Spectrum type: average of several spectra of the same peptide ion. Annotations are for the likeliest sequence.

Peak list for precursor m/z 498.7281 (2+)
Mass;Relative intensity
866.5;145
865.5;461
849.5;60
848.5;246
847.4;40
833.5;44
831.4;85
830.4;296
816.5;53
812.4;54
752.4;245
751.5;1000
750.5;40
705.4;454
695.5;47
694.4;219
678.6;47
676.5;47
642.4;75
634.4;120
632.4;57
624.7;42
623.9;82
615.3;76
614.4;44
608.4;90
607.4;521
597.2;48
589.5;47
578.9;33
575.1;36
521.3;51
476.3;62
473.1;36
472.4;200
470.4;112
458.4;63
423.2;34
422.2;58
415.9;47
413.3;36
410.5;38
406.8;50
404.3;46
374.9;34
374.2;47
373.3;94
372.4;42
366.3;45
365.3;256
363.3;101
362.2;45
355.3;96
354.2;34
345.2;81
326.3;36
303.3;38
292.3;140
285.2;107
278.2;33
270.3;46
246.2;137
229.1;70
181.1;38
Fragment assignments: y2 +MK at 278.2, y3 +S at 365.3, y5 +LE at 607.4, y6 +S at 694.4, y7 +G at 751.5, y8 +N at 865.5, b2 +MN at 246.2, b3 +G at 303.3, b6 +SLE at 632.4, y4-H2O at 476.3, y6-H2O at 676.5, y8-H2O at 847.4, y8-NH3 at 848.5, b2-NH3 at 229.1, b3-H2O at 285.2, b4-NH3 at 373.3, b6-H2O at 614.4, b6-NH3 at 615.3, b8-NH3 at 833.5, a4 at 362.2, y3 iso1 at 366.3, y5 iso1 at 608.4, y6 iso1 at 695.5, y7 iso1 at 752.4, y8-NH3 iso1 at 849.5, y8 iso1 at 866.5
Possible identities:
1. MNGSLESMK [0.99]
Modifications: none | Molecular formula: C39H69N11O15S2 | Calculated mass: 995.4416 Da | Intensity explained: 59% | Cleavages seen: 6 of 8 | Taxon: Schizosaccharomyces pombe | Stretches of unproven order: L5-E6, M8-K9

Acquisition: The material is from Schizosaccharomyces pombe. Frag. method: CID. Fragment tolerance: 0.5 m/z.